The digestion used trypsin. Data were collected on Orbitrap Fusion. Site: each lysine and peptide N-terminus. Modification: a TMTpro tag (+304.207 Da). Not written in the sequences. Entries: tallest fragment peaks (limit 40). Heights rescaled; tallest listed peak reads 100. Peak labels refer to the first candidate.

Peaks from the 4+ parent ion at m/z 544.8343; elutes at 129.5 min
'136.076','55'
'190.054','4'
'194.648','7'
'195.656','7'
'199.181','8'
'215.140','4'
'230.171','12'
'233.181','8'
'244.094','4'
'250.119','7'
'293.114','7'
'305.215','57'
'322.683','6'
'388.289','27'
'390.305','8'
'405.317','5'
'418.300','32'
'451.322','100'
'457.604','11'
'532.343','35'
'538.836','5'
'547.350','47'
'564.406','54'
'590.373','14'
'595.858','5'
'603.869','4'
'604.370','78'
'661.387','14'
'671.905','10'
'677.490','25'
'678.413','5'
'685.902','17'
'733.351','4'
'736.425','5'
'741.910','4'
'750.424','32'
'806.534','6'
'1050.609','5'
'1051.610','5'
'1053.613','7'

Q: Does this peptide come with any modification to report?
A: No modification to report.

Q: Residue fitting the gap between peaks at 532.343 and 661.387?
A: The interval measures 129.044 and matches glutamate (E), residue mass 129.043.

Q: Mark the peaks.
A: y1 at 451.322, y2 at 564.406, y3 at 677.490, y4 at 806.534, b1 at 418.300, b2 at 532.343, b3 at 661.387, b4^2 at 547.350, b5^2 at 604.370, b6^2 at 685.902, b7^2 at 750.424, b4-NH3^2 at 538.836, b5-NH3^2 at 595.858, b7-NH3^2 at 741.910, a1 at 390.305, internal NE at 244.094, internal YE at 293.114, imm Y at 136.076, cleaved tag at 305.215

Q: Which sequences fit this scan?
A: LNEKNYELLK (prob. 99%)